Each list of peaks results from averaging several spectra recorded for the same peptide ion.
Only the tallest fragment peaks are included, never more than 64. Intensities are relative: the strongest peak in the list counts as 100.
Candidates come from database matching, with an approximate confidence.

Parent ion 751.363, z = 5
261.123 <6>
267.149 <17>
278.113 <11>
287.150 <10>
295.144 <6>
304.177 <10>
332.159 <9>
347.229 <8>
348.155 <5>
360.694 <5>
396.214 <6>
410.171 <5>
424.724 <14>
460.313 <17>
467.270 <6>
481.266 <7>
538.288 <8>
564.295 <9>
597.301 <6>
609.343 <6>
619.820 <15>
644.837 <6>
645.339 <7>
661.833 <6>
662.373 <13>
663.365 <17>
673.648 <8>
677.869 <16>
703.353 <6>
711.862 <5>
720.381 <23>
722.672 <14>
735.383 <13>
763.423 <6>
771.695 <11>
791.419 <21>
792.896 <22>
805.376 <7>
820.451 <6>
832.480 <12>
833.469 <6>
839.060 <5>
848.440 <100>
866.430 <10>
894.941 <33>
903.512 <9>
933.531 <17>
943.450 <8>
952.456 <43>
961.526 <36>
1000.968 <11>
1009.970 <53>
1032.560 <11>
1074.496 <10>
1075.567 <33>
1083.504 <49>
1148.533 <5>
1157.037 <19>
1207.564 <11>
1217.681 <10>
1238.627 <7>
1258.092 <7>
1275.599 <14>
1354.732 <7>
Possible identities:
- FRPYVGAGINYTTFFDN[Deamidated]GFN[Deamidated]DHGKEAGLSDLSLK: 99%
Modified residues: deamidation on N17 and deamidation on N20
Monoisotopic mass: 3751.7795 Da
Cleavages seen: 26 of 33
Source protein: Outer membrane protein W (ompW, P0A915)
Organism: Escherichia coli
Fragment ions:
261.123 → internal PY
267.149 → internal FF-CO
278.113 → internal NY
287.150 → b2-NH3
295.144 → internal FF
304.177 → b2
347.229 → y3
360.694 → b6²⁺
396.214 → b7²⁺
410.171 → internal FFD
424.724 → b8²⁺
460.313 → y4
481.266 → b9²⁺
538.288 → b10²⁺
564.295 → b4
609.343 → y12²⁺
619.820 → b11²⁺
661.833 → b12-NH3²⁺
662.373 → y6
663.365 → b5
673.648 → y19³⁺
677.869 → y13²⁺
703.353 → b6-NH3
711.862 → b13-H2O²⁺
720.381 → b6
722.672 → y20³⁺
735.383 → y14²⁺
763.423 → a7
771.695 → y21³⁺
791.419 → b7
792.896 → y15²⁺
805.376 → y22³⁺
820.451 → a8
832.480 → y8
833.469 → y8 13C
839.060 → y23³⁺
848.440 → b8
866.430 → y16²⁺
894.941 → y17²⁺
903.512 → y9
933.531 → a9
943.450 → y18-H2O²⁺
952.456 → y18²⁺
961.526 → b9
1000.968 → y19-H2O²⁺
1009.970 → y19²⁺
1032.560 → y10
1074.496 → y20-H2O²⁺
1075.567 → b10
1083.504 → y20²⁺
1148.533 → y21-NH3²⁺
1157.037 → y21²⁺
1207.564 → y22²⁺
1217.681 → y12
1238.627 → b11
1258.092 → y23²⁺
1354.732 → y13

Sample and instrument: The biological source of the sample is Escherichia coli. Ion dissociation was performed by HCD.